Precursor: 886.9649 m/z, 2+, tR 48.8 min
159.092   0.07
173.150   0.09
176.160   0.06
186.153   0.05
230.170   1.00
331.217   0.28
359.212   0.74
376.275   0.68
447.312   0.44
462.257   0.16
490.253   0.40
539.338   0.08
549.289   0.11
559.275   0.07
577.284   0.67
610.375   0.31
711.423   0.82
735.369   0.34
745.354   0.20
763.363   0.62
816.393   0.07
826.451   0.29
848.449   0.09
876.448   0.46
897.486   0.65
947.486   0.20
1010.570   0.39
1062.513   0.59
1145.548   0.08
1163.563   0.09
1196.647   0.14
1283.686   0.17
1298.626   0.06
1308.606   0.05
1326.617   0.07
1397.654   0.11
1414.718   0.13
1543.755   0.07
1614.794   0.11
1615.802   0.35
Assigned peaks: [(376.28, "y1 +K[+229.1629]"), (447.31, "y2 +A"), (610.38, "y3 +Y"), (711.42, "y4 +T"), (826.45, "y5 +D"), (897.49, "y6 +A"), (1010.57, "y7 +I"), (1196.65, "y8 +W"), (1283.69, "y9 +S"), (1414.72, "y10 +M"), (359.21, "b1 +[+229.1629]-E"), (490.25, "b2 +M"), (577.28, "b3 +S"), (763.36, "b4 +W"), (876.45, "b5 +I"), (947.49, "b6 +A"), (1062.51, "b7 +D"), (1163.56, "b8 +T"), (1326.62, "b9 +Y"), (1397.65, "b10 +A"), (559.28, "b3-H2O"), (745.35, "b4-H2O"), (1145.55, "b8-H2O"), (1308.61, "b9-H2O"), (331.22, "a1"), (462.26, "a2"), (549.29, "a3"), (735.37, "a4"), (848.45, "a5"), (1298.63, "a9"), (159.09, "imm W"), (230.17, "cleaved tag")]
Peptide: [+229.1629]-EMSWIADTYAK[+229.1629] (99%)
Modified residues: a TMT 6/10/11-plex tag on the N-terminus and a TMT 6/10/11-plex tag on K11; Formula: C75[13C]8H127N15[15N]2O23S; Error: -3.8 ppm; Explained intensity: 92%; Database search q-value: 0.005; From protein: glutamate dehydrogenase [NAD(P)(+)] (G3M5H4); Measured neutral mass: 1771.915 Da; Residues the ladder does not order: none

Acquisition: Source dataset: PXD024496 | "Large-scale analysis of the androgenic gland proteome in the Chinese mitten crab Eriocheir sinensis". Material from Eriocheir sinensis was analysed. Recorded for this sample: material: androgenic gland. Proteins were proteolysed with trypsin. Spectra from Q Exactive HF, fragmentation method HCD.